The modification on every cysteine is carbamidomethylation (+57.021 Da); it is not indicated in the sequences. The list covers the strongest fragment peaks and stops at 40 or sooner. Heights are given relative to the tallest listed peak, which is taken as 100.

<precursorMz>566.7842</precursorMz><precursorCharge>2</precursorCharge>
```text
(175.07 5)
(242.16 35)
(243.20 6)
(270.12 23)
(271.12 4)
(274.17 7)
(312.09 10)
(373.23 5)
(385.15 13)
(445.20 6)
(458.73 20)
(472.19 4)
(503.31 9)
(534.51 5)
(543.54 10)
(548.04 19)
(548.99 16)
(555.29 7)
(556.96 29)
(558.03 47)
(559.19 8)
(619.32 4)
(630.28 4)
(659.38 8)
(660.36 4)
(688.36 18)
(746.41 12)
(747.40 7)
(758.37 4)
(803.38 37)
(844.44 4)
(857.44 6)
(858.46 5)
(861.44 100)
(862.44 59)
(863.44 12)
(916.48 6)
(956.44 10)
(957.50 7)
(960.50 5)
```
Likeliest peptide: DTIN[Deamidated]GQNTIR, 0.99
Chemical formula: C45H77N15O19; Calculated mass: 1131.5520 Da; Share of listed intensity explained: 31%; Bonds covered: 5 of 9; Protein's organism: Mycobacterium tuberculosis; Neutral mass: 1131.554 Da; Residues whose order the peaks leave open: D1-T2, G5-Q6, N7-I9
What each peak is: 175.07 is y1+ | 503.31 is y4+ | 688.36 is y6+ | 803.38 is y7+ | 916.48 is y8+ | 458.73 is y8++ | 445.20 is b4+ | 630.28 is b6+ | 270.12 is y2-H2O+ | 312.09 is b3-H2O+ | 558.03 is precursor-H2O++

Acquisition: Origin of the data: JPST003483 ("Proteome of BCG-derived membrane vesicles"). The sample under study is from Mycobacterium tuberculosis variant bovis BCG. Conditions of this sample: strain: BCG; material: membrane vesicles; extract: SDS-PAGE in-gel tryptic digest. The protein sample was treated with trypsin for digestion. Acquisition instrument: LTQ Orbitrap Velos Pro. Low-resolution MS/MS; allow 0.5 m/z on fragment masses.